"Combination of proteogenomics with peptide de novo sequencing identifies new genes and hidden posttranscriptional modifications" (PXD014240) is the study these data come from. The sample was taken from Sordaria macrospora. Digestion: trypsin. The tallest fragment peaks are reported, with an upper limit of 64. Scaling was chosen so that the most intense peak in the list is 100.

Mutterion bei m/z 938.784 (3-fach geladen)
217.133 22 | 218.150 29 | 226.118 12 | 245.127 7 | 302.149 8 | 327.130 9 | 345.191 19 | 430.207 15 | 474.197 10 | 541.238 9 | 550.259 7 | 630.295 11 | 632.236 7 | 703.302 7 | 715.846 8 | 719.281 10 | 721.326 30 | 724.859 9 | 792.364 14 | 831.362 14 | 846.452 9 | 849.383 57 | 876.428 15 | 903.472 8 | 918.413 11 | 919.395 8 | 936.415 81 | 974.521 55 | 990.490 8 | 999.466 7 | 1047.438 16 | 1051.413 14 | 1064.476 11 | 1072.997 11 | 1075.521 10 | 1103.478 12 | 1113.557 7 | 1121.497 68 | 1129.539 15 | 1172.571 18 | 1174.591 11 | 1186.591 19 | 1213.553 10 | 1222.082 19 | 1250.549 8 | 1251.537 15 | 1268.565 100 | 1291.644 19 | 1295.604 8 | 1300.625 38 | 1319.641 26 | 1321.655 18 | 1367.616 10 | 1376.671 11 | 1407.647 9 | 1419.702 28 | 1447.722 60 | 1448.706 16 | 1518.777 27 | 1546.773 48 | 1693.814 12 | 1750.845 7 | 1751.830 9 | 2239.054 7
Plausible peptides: {"AGPFGQLFRPDNFVFGQSGAGNNW[+31.9898]AK": "85%", "none of these": "15%"}
Mods: dioxidation on W24
Calculated monoisotopic mass: 2813.3310 Da
Peak identities: 1268.565 [y12] | 936.415 [y9] | 1121.497 [y11] | 1447.722 [b13] | 849.383 [y8] | 974.521 [b9] | 1546.773 [b14] | 721.326 [y6] | 218.150 [y2] | 1518.777 [a14] | 217.133 [int(PF-CO)] | 1186.591 [b11] | 1047.438 [y10-NH3] | 430.207 [b5] | 1251.537 [y12-NH3] | 792.364 [y7] | 1103.478 [y11-H2O] | 226.118 [b3] | 918.413 [y9-H2O] | 1064.476 [y10] | 474.197 [int(PDNF)] | 1367.616 [y13] | 541.238 [b6-NH3] | 327.130 [int(PDN)] | 1250.549 [y12-H2O] | 715.846 [b13-NH3²⁺] | 302.149 [int(GPF)] | 919.395 [y9-NH3] | 2239.054 [y20-H2O] | 245.127 [int(PF)] | 550.259 [y4]